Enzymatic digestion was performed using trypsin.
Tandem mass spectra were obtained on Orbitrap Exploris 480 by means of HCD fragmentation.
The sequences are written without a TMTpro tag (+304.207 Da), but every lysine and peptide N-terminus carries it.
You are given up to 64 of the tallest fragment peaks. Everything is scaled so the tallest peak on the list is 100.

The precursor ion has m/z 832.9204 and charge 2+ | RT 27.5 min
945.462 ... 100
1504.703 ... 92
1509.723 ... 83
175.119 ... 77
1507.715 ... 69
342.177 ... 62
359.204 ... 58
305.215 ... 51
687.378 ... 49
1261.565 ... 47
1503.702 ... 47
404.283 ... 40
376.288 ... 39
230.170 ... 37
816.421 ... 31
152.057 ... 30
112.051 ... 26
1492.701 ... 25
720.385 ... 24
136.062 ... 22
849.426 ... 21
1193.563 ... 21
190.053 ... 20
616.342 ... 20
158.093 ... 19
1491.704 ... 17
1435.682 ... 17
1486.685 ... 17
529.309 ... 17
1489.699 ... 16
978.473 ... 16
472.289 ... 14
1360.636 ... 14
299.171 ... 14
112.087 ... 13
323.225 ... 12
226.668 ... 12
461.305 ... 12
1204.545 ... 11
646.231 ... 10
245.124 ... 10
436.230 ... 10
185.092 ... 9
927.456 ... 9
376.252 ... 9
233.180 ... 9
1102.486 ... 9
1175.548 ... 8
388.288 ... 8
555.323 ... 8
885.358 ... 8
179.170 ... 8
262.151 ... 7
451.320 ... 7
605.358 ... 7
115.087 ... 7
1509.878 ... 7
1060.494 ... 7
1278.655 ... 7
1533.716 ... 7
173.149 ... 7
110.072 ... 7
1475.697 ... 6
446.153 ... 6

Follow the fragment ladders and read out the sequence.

With m/z 832.9204 and charge 2+, the precursor has a neutral mass of 1663.826 Da.

y fragments, read from the C-terminus, starting with one water and one proton (19.018):
y1 175.119: +156.101 = R
y2 262.151: +87.032 = S
y3 359.204: +97.053 = P
y4 472.289: +113.085 = L/I
y5 529.309: +57.020 = G
y6 616.342: +87.033 = S
y7 687.378: +71.036 = A
y8 816.421: +129.043 = E
y9 945.462: +129.041 = E
y10 1060.494: +115.032 = D
y12 1204.545: +144.051 = a gap that may be G + S (this step gives no order)
y13 1261.565: +57.020 = G
Interval from the last y ion to the full peptide (MH+): 403.27 = V with the terminal +304.21

b series from the N-terminal end, starting value H+ (1.007):
b1 404.283: +403.276 = V with the terminal +304.21
b2 461.305: +57.022 = G
b4 605.358: +144.053 = a gap that may be G + S (this step gives no order)
b5 720.385: +115.027 = D
b6 849.426: +129.041 = E
b7 978.473: +129.047 = E
b 1193.563: +215.090 = a gap that may be N + T, or Q + S (this step gives no order)

So far the sequence reads VG[144.053]DEEASGLPSR, with masses in place of the unread parts. Each L may be isoleucine.

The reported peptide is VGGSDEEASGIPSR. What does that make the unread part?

144.053: GS, 144.053 by calculation
The whole peptide comes to 1663.834 Da, against 1663.826 measured.

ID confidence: 99%
Peaks accounted for: [(112.09, "immonium R-NH3"), (158.09, "y1-NH3"), (175.12, "y1"), (185.09, "internal PS"), (245.12, "y2-NH3"), (262.15, "y2"), (305.22, "cleaved tag"), (342.18, "y3-NH3"), (359.20, "y3"), (376.29, "a1"), (404.28, "b1"), (461.31, "b2"), (472.29, "y4"), (529.31, "y5"), (605.36, "b4"), (616.34, "y6"), (687.38, "y7"), (720.39, "b5"), (816.42, "y8"), (849.43, "b6"), (927.46, "y9-H2O"), (945.46, "y9"), (978.47, "b7"), (1060.49, "y10"), (1175.55, "b10-H2O"), (1193.56, "b10"), (1204.55, "y12"), (1261.57, "y13")]